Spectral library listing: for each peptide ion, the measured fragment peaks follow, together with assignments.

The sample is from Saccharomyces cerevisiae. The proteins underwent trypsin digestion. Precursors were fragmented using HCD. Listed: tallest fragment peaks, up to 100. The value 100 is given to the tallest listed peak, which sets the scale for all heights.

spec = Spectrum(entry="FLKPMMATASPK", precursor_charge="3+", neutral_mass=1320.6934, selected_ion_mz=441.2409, mz=[101.071,101.108,102.056,104.053,110.072,115.087,120.081,120.092,129.103,130.087,136.077,141.102,143.119,145.062,145.099,147.114,159.078,162.075,169.134,171.114,173.093,175.120,185.094,185.166,187.145,197.130,199.109,201.106,213.088,213.161,215.140,226.122,226.156,227.103,229.101,233.165,242.187,244.167,256.133,260.199,261.162,271.181,274.190,281.199,285.178,285.676,304.092,314.187,324.195,330.073,331.199,336.191,378.183,384.223,387.273,402.240,404.530,404.822,409.223,412.241,419.205,422.281,422.836,427.269,444.293,445.289,456.317,477.791,488.244,498.284,503.284,504.712,520.740,523.266,541.346,555.331,556.314,573.329,574.320,609.340,617.354,629.314,642.354,670.334,671.373,687.378,705.363,748.393,785.363,900.006,933.465,1022.998], int=[9,5,6,31,5,7,100,7,77,19,26,6,19,4,6,29,5,4,5,6,6,28,15,30,39,7,5,7,12,14,6,6,11,9,8,24,6,48,4,7,6,11,9,6,5,4,9,6,8,5,17,39,4,6,6,5,4,6,5,5,5,6,9,4,26,10,5,7,5,8,23,9,5,9,5,12,11,5,35,9,17,6,8,36,34,7,8,8,46,5,12,4], ion=["","immonium K","","immonium M","","","immonium F","","y1-18","y1-17","","","","","","y1","","","","","","","","","","","","","","","","","y2-18","","","a2","","y2","internal-ASP","","b2","","","","","","","","","","y3","","","y4-18","","y4","","","","","","","","","","","","","","","y5","","","","","","y6-18","","y6","","b5","","","","","","y7","b6","","","y9",""])
Confidence in the match: confident, 99%